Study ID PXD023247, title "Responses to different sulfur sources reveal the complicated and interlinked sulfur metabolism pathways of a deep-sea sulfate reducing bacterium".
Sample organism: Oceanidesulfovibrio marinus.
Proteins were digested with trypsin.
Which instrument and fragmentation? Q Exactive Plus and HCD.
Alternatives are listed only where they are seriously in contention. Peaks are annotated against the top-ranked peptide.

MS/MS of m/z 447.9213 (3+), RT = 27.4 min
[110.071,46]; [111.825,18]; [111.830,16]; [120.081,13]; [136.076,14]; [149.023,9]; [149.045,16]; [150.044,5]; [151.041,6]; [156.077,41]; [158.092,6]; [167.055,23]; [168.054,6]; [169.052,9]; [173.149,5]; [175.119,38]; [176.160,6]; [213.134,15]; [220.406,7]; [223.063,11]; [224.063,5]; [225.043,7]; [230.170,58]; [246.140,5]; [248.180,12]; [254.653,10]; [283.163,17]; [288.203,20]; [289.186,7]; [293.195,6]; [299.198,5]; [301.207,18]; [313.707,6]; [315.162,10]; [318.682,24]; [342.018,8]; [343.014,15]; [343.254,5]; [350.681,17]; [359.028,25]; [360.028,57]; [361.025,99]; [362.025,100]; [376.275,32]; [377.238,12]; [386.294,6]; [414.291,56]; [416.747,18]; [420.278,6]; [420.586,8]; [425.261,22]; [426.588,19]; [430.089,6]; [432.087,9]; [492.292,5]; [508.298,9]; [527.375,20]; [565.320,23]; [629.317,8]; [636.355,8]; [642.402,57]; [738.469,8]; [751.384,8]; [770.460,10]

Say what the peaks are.
175.119  y1
288.203  y2
425.261  y3
213.134  y3++
629.317  y5
315.162  y5++
350.681  y6++
301.207  b1
414.291  b2
527.375  b3
642.402  b4
770.460  b6
158.092  y1-NH3
508.298  y4-CH4SO
565.320  y5-CH4SO
283.163  y5-CH4SO++
636.355  y6-CH4SO
318.682  y6-CH4SO++
751.384  y7-CH4SO
386.294  a2
426.588  prec-CH4SO+++
110.071  immonium H
230.170  intact tag

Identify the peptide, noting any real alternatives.
[TMT6plex]-ALLN[Deamidated]AGM[Oxidation]HLR
Confidence: 99%

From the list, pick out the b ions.
b1, b2, b3, b4 and b6.

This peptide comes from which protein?
Anti-sigma factor antagonist (DQK91_04905, A0A6P1ZNU3), residues 62 to 71.

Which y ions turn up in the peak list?
y1, y2, y3, y5 and y6.

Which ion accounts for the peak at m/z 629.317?
The peak at m/z 629.317 is assigned to y5, which represents the last 5 residues (GMHLR), charge 1+.